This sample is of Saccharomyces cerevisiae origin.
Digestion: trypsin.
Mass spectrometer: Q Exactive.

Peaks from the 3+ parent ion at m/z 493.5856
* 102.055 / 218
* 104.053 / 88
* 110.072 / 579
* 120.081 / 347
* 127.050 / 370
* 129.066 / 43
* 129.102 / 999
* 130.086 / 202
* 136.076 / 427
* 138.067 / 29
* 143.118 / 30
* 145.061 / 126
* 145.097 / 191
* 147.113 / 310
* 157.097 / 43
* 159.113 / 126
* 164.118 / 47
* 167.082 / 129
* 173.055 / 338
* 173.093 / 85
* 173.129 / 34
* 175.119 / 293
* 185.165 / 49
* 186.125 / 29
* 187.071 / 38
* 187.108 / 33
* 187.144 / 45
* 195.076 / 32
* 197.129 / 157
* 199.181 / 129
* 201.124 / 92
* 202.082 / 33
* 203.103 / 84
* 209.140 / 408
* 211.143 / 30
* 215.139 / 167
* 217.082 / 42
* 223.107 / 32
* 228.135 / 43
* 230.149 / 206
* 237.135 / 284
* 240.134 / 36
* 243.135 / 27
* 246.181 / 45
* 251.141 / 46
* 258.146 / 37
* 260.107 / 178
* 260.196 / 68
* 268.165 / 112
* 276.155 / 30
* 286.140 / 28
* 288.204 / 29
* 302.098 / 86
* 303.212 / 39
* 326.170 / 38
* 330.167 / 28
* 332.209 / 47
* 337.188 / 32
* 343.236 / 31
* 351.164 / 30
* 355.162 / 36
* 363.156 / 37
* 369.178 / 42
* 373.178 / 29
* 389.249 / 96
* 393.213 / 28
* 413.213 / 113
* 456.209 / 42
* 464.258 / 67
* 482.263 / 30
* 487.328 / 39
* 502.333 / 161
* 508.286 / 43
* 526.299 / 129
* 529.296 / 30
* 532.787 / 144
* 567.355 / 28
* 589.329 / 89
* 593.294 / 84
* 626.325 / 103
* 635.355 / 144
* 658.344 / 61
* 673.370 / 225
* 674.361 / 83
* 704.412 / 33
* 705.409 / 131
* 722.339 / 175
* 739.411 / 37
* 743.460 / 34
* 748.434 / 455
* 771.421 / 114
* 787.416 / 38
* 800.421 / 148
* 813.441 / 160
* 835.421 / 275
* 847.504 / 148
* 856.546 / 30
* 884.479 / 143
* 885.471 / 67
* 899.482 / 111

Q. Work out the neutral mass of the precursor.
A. The neutral mass is 1477.735 Da, from (m/z − 1.00728) × 3.

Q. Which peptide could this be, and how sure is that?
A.
1. GDEITKLEEAM(+15.99)VK (very strong)

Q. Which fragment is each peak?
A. [(147.113, "y(1)"), (246.181, "y(2)"), (393.213, "y(3)"), (464.258, "y(4)"), (593.294, "y(5)"), (722.339, "y(6)"), (835.421, "y(7)"), (482.263, "y(8) 2+"), (532.787, "y(9) 2+"), (589.329, "y(10) 2+"), (173.055, "b(2)"), (302.098, "b(3)"), (129.102, "y(1)-H2O"), (130.086, "y(1)-NH3"), (529.296, "y(5)-CH4SO"), (658.344, "y(6)-CH4SO"), (771.421, "y(7)-CH4SO"), (145.061, "a(2)"), (102.055, "imm(E)"), (104.053, "imm(M)")]